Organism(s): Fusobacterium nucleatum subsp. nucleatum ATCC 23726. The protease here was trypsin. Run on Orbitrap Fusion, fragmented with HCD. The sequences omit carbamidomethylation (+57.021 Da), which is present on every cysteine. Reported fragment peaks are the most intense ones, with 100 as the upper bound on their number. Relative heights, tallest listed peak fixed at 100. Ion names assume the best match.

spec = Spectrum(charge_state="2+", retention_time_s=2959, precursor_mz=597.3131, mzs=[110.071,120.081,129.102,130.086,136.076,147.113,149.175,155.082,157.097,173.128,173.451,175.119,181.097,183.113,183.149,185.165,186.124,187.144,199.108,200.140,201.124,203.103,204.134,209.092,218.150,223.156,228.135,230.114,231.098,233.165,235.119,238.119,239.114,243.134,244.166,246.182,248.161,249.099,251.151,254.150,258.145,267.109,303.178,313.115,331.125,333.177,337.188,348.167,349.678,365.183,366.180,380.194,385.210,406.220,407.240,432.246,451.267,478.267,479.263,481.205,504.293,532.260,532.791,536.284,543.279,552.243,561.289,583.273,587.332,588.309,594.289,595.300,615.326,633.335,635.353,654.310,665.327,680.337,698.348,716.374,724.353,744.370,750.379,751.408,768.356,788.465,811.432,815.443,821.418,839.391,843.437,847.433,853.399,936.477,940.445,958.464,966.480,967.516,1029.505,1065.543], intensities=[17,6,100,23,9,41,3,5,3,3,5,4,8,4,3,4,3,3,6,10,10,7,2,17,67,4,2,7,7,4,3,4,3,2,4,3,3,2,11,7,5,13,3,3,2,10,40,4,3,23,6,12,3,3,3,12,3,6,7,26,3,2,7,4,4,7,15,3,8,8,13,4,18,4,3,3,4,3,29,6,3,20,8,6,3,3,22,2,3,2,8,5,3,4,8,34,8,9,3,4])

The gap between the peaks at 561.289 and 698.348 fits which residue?
The gap is 137.059, which matches histidine (H), residue mass 137.059.

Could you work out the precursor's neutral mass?
Using (m/z − 1.00728) × 2, the mass is 1192.612 Da.

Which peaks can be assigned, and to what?
147.113 y1+, 218.150 y2+, 333.177 y3+, 432.246 y4+, 561.289 y5+, 698.348 y6+, 349.678 y6++, 811.432 y7+, 406.220 y7++, 967.516 y9+, 532.791 y10++, 633.335 b6+, 129.102 y1-H2O+, 130.086 y1-NH3+, 200.140 y2-H2O+, 201.124 y2-NH3+, 543.279 y5-H2O+, 680.337 y6-H2O+, 209.092 b2-H2O+, 365.183 b4-H2O+, 478.267 b5-H2O+, 615.326 b6-H2O+, 744.370 b7-H2O+, 843.437 b8-H2O+, 958.464 b9-H2O+, 1029.505 b10-H2O+, 199.108 a2+, 588.309 precursor-H2O++, 155.082 int(PG), 157.097 int(GV), 223.156 int(LH-CO), 239.114 int(HE-CO), 249.099 int(HE-H2O), 251.151 int(LH), 254.150 int(PGV), 267.109 int(HE), 348.167 int(HEV-H2O), 366.180 int(HEV), 380.194 int(LHE), 407.240 int(GVLH), 479.263 int(VLHE), 481.205 int(HEVD), 504.293 int(PGVLH), 110.071 imm H

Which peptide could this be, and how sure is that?
EPGVLHEVDAK - very strong

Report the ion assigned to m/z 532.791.
m/z 532.791 is assigned as y10++, that is, the last 10 residues (PGVLHEVDAK), charge 2+.

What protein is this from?
Electron transfer flavoprotein domain protein (etfB, D5RDU8), residues 236 to 246.

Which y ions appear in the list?
y1, y2, y3, y4, y5, y6, y7, y9 and y10.